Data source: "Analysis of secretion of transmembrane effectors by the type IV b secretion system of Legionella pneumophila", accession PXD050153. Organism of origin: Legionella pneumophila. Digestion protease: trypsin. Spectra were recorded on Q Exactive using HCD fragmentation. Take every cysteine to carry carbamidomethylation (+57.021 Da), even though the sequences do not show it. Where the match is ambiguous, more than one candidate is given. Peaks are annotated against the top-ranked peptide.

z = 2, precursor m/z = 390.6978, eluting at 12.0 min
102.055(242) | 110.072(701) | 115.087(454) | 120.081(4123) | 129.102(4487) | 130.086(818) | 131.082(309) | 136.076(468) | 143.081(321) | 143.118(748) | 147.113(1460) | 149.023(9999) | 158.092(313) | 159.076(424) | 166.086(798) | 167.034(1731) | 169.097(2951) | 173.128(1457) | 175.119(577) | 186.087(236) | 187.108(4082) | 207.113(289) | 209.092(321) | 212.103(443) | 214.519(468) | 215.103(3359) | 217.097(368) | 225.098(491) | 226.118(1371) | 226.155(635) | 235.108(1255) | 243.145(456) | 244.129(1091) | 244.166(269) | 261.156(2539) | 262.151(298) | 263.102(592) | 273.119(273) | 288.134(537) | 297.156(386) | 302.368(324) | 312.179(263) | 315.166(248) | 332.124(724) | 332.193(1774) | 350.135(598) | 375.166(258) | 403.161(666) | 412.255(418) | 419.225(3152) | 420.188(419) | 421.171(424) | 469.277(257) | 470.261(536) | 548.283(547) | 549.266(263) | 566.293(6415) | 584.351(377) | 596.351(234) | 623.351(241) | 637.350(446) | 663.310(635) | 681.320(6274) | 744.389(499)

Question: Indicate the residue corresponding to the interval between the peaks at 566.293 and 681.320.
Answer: The residue mass of aspartate (D) is 115.027, which matches the gap of 115.027.

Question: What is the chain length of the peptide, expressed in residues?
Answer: The peptide is 7 residues long.

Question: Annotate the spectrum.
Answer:
* 120.081 = immonium F
* 129.102 = y1-H2O+
* 130.086 = y1-NH3+
* 131.082 = int. SA-CO
* 147.113 = y1+
* 158.092 = int. AN-CO
* 159.076 = int. SA
* 186.087 = int. AN
* 187.108 = a2+
* 207.113 = int. FS-CO
* 215.103 = b2+
* 217.097 = int. FS-H2O
* 235.108 = int. FS
* 243.145 = y2-H2O+
* 244.129 = y2-NH3+
* 261.156 = y2+
* 263.102 = int. DF
* 273.119 = int. SAN
* 315.166 = y3-NH3+
* 332.124 = int. DFS-H2O
* 332.193 = y3+
* 350.135 = int. DFS
* 419.225 = y4+
* 420.188 = int. FSAN
* 421.171 = int. DFSA
* 548.283 = y5-H2O+
* 549.266 = y5-NH3+
* 566.293 = y5+
* 663.310 = y6-H2O+
* 681.320 = y6+

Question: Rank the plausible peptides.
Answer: VDFSANK (confidence 0.99)